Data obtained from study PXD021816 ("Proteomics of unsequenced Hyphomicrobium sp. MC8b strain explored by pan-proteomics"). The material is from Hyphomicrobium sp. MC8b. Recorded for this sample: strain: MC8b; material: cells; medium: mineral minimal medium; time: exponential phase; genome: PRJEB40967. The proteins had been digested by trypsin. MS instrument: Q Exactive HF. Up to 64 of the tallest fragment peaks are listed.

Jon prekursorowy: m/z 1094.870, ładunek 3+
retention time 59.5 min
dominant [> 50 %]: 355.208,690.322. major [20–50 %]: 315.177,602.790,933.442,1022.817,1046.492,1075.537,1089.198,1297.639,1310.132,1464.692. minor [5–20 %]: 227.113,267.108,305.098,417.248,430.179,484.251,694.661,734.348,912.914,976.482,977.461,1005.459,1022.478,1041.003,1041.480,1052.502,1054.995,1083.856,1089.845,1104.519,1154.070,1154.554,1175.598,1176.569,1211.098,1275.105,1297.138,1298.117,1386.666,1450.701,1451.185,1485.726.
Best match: ASRPYDKDRDGFVMGEGAGVVVLESYEHAK
Estimated probability: 0.90
PTMs: none | Molecular formula: C143H220N40O47S | Theoretical neutral mass: 3281.5775 Da | Share of listed intensity explained: 69% | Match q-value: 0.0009
Peaks accounted for:
267.108	int. EH
315.177	b3
355.208	y3
484.251	y4
602.790	b10^2
690.322	b6
734.348	y6
912.914	b16^2
933.442	b8
976.482	y8
1005.459	b19^2
1046.492	b20-NH3^2
1054.995	b20^2
1075.537	y9
1089.198	precursor-NH3^3
1104.519	b21^2
1154.070	b22^2
1297.138	y24^2
1297.639	y24^2+i
1310.132	b25-NH3^2
1464.692	b27^2